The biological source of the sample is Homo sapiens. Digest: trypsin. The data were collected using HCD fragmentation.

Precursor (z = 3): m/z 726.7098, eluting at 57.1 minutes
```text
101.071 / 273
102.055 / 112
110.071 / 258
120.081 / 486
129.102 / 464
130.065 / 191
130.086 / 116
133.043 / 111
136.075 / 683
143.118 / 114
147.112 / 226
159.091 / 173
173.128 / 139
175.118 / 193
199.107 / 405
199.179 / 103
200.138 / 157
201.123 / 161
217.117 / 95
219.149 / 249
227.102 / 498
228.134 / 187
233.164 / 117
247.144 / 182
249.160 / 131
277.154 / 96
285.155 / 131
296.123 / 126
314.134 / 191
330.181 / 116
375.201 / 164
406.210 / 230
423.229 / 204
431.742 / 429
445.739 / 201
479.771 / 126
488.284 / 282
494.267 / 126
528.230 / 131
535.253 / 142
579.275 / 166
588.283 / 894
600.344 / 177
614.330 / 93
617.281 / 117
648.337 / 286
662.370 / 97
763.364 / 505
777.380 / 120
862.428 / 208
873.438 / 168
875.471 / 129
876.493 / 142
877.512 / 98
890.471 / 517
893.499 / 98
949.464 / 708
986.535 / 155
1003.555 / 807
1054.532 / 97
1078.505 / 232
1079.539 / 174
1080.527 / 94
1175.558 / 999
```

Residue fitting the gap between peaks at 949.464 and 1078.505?
That is a gap of 129.041, so it matches glutamate (E) (residue mass 129.043).

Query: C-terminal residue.
Lysine (K)

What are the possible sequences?
KKNNEYLLPESVDLEC(cam)VK (secure)

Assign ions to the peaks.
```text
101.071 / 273 unassigned
102.055 / 112 E immonium
110.071 / 258 unassigned
120.081 / 486 unassigned
129.102 / 464 b2^2+
130.065 / 191 unassigned
130.086 / 116 y1-NH3
133.043 / 111 C(cam) immonium
136.075 / 683 Y immonium
143.118 / 114 unassigned
147.112 / 226 y1
159.091 / 173 unassigned
173.128 / 139 unassigned
175.118 / 193 unassigned
199.107 / 405 PE-CO internal
199.179 / 103 unassigned
200.138 / 157 unassigned
201.123 / 161 unassigned
217.117 / 95 unassigned
219.149 / 249 unassigned
227.102 / 498 PE internal
228.134 / 187 unassigned
233.164 / 117 unassigned
247.144 / 182 unassigned
249.160 / 131 YL-CO internal
277.154 / 96 YL internal
285.155 / 131 unassigned
296.123 / 126 PES-H2O internal
314.134 / 191 PES internal
330.181 / 116 unassigned
375.201 / 164 unassigned
406.210 / 230 y3
423.229 / 204 unassigned
431.742 / 429 unassigned
445.739 / 201 b7^2+
479.771 / 126 unassigned
488.284 / 282 unassigned
494.267 / 126 unassigned
528.230 / 131 PESVD internal
535.253 / 142 y4
579.275 / 166 y10-H2O^2+
588.283 / 894 y10^2+
600.344 / 177 unassigned
614.330 / 93 b5
617.281 / 117 unassigned
648.337 / 286 y5
662.370 / 97 unassigned
763.364 / 505 y6
777.380 / 120 b6
862.428 / 208 y7
873.438 / 168 b7-NH3
875.471 / 129 unassigned
876.493 / 142 unassigned
877.512 / 98 unassigned
890.471 / 517 b7
893.499 / 98 unassigned
949.464 / 708 y8
986.535 / 155 b8-NH3
1003.555 / 807 b8
1054.532 / 97 unassigned
1078.505 / 232 y9
1079.539 / 174 unassigned
1080.527 / 94 unassigned
1175.558 / 999 y10
```

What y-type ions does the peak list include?
y1, y3, y4, y5, y6, y7, y8, y9 and y10.

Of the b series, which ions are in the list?
b2, b5, b6, b7 and b8.

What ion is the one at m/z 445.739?
Identity of m/z 445.739: b7^2+ - the first 7 residues (KKNNEYL), charge 2+.

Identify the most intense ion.
mz=1175.558; ion=y10; description=the last 10 residues (PESVDLECVK), charge 1+